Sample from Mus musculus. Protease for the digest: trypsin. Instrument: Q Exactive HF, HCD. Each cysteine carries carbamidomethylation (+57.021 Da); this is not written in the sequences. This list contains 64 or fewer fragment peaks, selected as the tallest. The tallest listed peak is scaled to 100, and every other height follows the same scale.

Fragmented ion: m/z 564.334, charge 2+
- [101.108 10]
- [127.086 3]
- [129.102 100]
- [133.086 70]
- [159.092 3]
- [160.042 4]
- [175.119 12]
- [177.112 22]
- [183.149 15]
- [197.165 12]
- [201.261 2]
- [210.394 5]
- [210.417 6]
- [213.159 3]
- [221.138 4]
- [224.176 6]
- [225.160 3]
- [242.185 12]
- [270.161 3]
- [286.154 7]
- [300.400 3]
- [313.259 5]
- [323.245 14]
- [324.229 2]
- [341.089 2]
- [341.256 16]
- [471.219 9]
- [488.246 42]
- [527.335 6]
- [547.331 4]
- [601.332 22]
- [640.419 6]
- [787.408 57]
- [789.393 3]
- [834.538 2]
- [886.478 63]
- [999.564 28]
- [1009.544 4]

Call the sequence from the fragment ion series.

Charge 2+ and m/z 564.334 put the neutral mass of the precursor at 1126.653 Da.

Beginning at water plus a proton (19.018), read the y ions from the C-terminus:
y1 175.119: +156.101 = R
y? 488.246: +313.127 = a gap (residues unknown)
y? 601.332: +113.086 = L/I
y? 787.408: +186.076 = W
y? 886.478: +99.070 = V
y? 999.564: +113.086 = L/I
From the end of the y ladder to the whole peptide (MH+): 128.10 = K

Stepping through the b ions from the N-terminus, beginning from a proton (1.007):
b2 242.185: +241.178 = maybe K + L/I; order not shown
b3 341.256: +99.071 = V
b4 527.335: +186.079 = W
b5 640.419: +113.084 = L/I

Partial sequence: KLVWL{313.127}R. L is written for L/I.

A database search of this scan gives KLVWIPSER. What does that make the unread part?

Gap 313.127 -> PSE (313.127)
Whole peptide: calculated 1126.650 Da, measured 1126.653.

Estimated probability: 0.99
Fragment assignments: 101.108 -> a1; 159.092 -> imm(W); 175.119 -> y1; 213.159 -> internal LV; 224.176 -> b2-H2O; 225.160 -> b2-NH3; 242.185 -> b2; 286.154 -> y2-H2O; 313.259 -> a3; 323.245 -> b3-H2O; 324.229 -> b3-NH3; 341.256 -> b3; 471.219 -> y4-NH3; 488.246 -> y4; 527.335 -> b4; 601.332 -> y5; 640.419 -> b5; 787.408 -> y6; 886.478 -> y7; 999.564 -> y8